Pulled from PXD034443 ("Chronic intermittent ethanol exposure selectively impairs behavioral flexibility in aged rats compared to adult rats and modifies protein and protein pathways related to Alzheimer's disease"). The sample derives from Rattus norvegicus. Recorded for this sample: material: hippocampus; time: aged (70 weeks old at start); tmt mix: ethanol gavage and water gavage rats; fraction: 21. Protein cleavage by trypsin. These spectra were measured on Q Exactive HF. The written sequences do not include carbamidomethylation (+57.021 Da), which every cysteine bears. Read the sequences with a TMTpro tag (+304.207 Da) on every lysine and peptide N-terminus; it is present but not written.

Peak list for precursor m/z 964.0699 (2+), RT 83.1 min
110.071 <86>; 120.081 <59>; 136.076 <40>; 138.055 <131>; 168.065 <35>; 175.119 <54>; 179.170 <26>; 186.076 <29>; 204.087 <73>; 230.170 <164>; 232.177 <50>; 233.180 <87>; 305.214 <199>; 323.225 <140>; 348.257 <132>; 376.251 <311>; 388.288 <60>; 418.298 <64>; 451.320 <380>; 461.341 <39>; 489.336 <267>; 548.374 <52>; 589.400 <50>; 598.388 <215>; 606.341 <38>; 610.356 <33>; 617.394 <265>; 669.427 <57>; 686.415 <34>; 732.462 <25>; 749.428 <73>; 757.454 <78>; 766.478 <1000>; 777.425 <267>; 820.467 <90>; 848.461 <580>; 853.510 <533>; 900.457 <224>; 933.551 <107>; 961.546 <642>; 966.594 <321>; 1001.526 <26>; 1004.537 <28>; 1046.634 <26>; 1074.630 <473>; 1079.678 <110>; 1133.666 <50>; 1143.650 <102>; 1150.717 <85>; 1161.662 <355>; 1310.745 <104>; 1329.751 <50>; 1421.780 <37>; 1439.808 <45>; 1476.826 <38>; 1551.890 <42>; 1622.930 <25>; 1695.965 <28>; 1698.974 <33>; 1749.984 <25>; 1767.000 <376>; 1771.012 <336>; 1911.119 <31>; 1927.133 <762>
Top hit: ALQCAILSPAFK
Est. probability: 99%
PTMs: only the fixed ones
Chemical formula: C76[13C]14H149N17[15N]4O22S
Precursor error: -0.3 ppm
Intensity explained: 76%
Backbone bonds with an ion: 11 of 11
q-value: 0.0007
Peptide ends: one end was not made by the enzyme
Peaks accounted for: 120.081 -> immonium F | 305.214 -> tag ion | 348.257 -> a(1) | 376.251 -> b(1) | 451.320 -> y(1) | 461.341 -> a(2) | 489.336 -> b(2) | 589.400 -> a(3) | 598.388 -> y(2) | 617.394 -> b(3) | 669.427 -> y(3) | 749.428 -> a(4) | 766.478 -> y(4) | 777.425 -> b(4) | 820.467 -> a(5) | 848.461 -> b(5) | 853.510 -> y(5) | 933.551 -> a(6) | 961.546 -> b(6) | 966.594 -> y(6) | 1046.634 -> a(7) | 1074.630 -> b(7) | 1079.678 -> y(7) | 1133.666 -> a(8) | 1143.650 -> b(8)-18 | 1150.717 -> y(8) | 1161.662 -> b(8) | 1310.745 -> y(9) | 1329.751 -> b(10) | 1421.780 -> y(10)-17 | 1476.826 -> b(11) | 1551.890 -> y(11) | 1927.133 -> precursor